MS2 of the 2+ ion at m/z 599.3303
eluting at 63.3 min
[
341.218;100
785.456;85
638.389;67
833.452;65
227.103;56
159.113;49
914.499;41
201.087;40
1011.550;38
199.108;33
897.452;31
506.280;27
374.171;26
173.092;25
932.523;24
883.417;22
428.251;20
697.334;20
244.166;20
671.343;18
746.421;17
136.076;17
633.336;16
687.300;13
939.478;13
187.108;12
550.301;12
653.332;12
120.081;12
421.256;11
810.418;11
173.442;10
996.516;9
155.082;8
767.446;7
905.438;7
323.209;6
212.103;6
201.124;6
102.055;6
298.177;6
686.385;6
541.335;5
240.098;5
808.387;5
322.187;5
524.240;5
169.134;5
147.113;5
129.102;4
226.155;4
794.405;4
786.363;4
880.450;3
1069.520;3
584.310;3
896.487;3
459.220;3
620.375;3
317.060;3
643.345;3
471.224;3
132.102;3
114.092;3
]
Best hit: SVPEFPLSPPK
ID confidence: 0.99
Mods: none | Elemental formula: C57H88N12O16 | Theoretical neutral mass: 1196.6441 Da | Intensity explained: 60% | Cleavages seen: 9 of 10 | From protein: Stathmin (STMN1, P16949) | Residues: 31-41 | Order not shown by the fragments: S1-V2
Peak identities: {"y1": 147.113, "y2": 244.166, "y3": 341.218, "y4": 428.251, "y5": 541.335, "y6": 638.389, "y7": 785.456, "y8": 914.499, "y9": 1011.550, "y9^2+": 506.280, "b2": 187.108, "y1-H2O": 129.102, "y2-H2O": 226.155, "y3-H2O": 323.209, "y6-H2O": 620.375, "y7-H2O": 767.446, "y8-H2O": 896.487, "a2": 159.113, "int. PE-CO": 199.108, "int. LS": 201.124, "int. PE": 227.103, "int. PLS": 298.177, "int. PEF": 374.171, "int. PEFP": 471.224, "int. PEFPL": 584.310, "int. PEFPLS": 671.343, "immonium E": 102.055, "immonium F": 120.081}

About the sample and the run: The sample originates from Homo sapiens. The experiment did not involve protease digestion of the sample. Instrument | Orbitrap Fusion.